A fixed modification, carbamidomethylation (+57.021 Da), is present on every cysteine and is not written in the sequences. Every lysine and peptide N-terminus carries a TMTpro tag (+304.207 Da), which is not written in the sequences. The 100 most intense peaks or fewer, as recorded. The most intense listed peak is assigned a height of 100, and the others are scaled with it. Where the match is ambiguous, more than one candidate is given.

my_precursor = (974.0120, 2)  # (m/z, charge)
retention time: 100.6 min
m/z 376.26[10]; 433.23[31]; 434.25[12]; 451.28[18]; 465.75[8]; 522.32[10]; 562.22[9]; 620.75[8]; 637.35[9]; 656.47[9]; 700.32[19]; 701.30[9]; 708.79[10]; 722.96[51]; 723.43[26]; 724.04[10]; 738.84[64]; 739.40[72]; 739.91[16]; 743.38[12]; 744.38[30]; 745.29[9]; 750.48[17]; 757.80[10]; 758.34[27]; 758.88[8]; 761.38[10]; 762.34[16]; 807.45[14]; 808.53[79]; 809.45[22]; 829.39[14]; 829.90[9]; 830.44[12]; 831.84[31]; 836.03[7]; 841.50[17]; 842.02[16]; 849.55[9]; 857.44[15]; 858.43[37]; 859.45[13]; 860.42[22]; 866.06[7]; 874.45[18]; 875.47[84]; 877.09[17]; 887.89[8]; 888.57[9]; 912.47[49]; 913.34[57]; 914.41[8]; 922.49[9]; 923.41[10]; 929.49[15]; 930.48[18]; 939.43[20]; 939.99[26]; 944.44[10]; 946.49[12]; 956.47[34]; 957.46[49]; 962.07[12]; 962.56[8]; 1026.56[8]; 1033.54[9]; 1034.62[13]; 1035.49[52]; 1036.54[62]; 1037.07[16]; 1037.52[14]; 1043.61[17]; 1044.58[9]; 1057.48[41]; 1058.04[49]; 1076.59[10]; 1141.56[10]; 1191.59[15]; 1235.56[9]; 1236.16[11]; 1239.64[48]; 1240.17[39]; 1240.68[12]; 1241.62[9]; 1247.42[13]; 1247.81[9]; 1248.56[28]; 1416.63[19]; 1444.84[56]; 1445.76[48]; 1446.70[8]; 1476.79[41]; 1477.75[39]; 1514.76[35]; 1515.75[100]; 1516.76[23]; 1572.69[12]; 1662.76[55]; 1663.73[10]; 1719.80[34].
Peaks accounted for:
433.23	y4
700.32	y7
912.47	y9
376.26	b1
807.45	b5
922.49	b6
1035.49	b7
1247.42	b9
1514.76	b12
434.25	y4 isotope
701.30	y7 isotope
Likeliest peptide: APNGYDLPDPAVFGPL
Confidence: 55%
Competing matches: something unlisted (prob. 45%)

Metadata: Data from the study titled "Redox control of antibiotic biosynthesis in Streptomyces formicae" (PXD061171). The sample was sourced from Streptomyces formicae. Protease for the digest: trypsin. Fragment spectra were generated by CID and measured on Orbitrap Eclipse. MS2 resolution: low (0.5 m/z tolerance).